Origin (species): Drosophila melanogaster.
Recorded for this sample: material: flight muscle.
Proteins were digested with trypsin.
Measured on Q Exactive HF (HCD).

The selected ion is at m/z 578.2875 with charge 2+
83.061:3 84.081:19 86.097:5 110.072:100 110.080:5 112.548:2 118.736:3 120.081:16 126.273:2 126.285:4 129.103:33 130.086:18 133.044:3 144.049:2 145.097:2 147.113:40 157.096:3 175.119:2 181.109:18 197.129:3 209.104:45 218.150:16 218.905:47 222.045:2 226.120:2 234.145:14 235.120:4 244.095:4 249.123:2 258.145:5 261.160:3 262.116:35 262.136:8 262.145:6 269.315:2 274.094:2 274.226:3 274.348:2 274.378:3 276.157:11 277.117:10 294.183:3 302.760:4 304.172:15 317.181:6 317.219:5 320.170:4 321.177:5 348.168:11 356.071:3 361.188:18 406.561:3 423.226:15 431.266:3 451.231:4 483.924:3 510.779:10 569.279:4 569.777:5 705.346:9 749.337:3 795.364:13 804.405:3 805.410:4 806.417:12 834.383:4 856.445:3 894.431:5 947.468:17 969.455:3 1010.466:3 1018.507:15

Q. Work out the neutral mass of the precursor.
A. In daltons, 1154.560, from (m/z − 1.00728) × 2.

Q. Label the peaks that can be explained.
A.
  84.081 immonium K-NH3
  86.097 immonium L/I
  110.072 immonium H
  129.103 y1-H2O+
  130.086 y1-NH3+
  147.113 y1+
  181.109 a2+
  209.104 b2+
  244.095 internal NE
  451.231 b4+
  569.279 precursor-H2O++
  569.777 precursor-NH3++
  705.346 y6+
  795.364 b7+
  834.383 y7+
  894.431 b8+
  947.468 y8+
  1018.507 y9+

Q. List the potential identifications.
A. {"HALETNEVDK": 0.99}

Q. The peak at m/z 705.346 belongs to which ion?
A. The signal at m/z 705.346 corresponds to y6+, namely the last 6 residues (TNEVDK), charge 1+.

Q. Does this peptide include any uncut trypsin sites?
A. Count: 0.

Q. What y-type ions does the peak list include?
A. y1, y6, y7, y8 and y9.

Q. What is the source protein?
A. Nahoda protein (nahoda, Q9GP66), residues 1013 to 1022; number of other genes with the same peptide: 1.